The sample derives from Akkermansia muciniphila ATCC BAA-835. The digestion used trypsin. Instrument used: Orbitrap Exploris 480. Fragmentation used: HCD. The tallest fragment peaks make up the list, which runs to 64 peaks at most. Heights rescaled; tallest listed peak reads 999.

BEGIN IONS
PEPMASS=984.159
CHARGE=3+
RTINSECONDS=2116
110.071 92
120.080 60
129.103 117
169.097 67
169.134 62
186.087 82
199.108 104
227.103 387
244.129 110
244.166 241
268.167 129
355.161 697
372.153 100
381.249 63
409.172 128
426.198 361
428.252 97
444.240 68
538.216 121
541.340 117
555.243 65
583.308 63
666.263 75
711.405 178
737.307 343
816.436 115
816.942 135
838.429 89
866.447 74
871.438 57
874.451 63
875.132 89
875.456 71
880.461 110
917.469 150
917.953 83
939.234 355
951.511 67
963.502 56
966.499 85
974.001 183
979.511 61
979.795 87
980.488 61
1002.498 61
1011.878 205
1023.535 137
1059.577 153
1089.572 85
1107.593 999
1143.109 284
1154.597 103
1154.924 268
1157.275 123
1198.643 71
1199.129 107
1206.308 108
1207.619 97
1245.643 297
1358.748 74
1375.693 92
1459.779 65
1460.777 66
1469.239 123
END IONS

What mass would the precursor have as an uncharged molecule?
Result 2949.455 Da; calc: (m/z − 1.00728) × 3.

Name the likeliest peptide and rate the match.
(-17.03)-QAEPEQAPAVISDATTIGEGYKPAVAEPK (prob. 0.99)

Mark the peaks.
* 129.10 = y1-H2O
* 244.17 = y2
* 268.17 = internal-PAV
* 355.16 = internal-PEQ
* 381.25 = internal-PAVI
* 409.17 = b4
* 426.20 = internal-PEQA
* 444.24 = y4
* 538.22 = b5
* 583.31 = internal-PAVISD
* 666.26 = b6
* 711.41 = y7
* 737.31 = b7
* 816.44 = y16²⁺
* 816.94 = y16²⁺ isotope
* 880.46 = y26³⁺
* 917.47 = y18²⁺
* 974.00 = y19²⁺
* 1023.54 = y20²⁺
* 1059.58 = y10
* 1107.59 = y22²⁺
* 1143.11 = y23²⁺
* 1198.64 = y24-NH3²⁺
* 1245.64 = y12
* 1358.75 = y13
* 1375.69 = y27-H2O²⁺
* 1459.78 = y14
* 1460.78 = y14 isotope